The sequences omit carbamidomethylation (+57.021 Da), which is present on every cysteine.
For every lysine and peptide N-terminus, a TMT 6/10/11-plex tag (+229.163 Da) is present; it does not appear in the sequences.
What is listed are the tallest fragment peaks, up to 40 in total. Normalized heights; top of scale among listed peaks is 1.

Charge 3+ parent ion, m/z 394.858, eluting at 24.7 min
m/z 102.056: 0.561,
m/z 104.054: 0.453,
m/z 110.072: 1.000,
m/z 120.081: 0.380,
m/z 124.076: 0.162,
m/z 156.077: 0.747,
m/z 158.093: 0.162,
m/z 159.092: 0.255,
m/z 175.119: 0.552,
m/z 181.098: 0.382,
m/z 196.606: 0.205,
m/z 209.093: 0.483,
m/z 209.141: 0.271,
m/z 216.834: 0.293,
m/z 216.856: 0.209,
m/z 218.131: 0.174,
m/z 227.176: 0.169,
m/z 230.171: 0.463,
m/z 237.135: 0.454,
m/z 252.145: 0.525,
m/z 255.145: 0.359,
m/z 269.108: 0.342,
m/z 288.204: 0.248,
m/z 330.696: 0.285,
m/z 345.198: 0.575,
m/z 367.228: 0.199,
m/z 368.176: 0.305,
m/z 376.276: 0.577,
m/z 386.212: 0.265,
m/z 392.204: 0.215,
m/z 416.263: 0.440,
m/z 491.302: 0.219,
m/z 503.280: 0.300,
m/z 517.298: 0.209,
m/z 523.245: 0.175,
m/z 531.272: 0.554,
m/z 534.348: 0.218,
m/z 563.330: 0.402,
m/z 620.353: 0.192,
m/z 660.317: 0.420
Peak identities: y1 = 156.077 | y2 = 255.145 | y3 = 392.204 | y3++ = 196.606 | y4 = 523.245 | b1 = 345.198 | b2 = 531.272 | b3 = 660.317 | y2-H2O = 237.135 | a2 = 503.280 | internal MHV = 368.176 | imm. E = 102.056 | imm. M = 104.054 | imm. H = 110.072 | imm. W = 159.092 | tag ion = 230.171
Best candidate: DWEMHVH
Posterior probability: 99%
Elemental formula: C50[13C]4H76N13[15N]O14S | Calculated monoisotopic mass: 1181.5491 Da | Explained intensity: 49% | Backbone bonds with an ion: 6 of 6 | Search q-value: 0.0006 | Species: Rattus norvegicus

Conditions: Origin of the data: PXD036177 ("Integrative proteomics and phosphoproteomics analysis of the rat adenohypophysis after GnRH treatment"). organism=Rattus norvegicus. The sample: material: adenohypophysis; multiplexed conditions: negative control and GnRH (gonadorelin) treated. Proteolysis was carried out with trypsin. The spectra come from Q Exactive HF, and fragmentation was by HCD.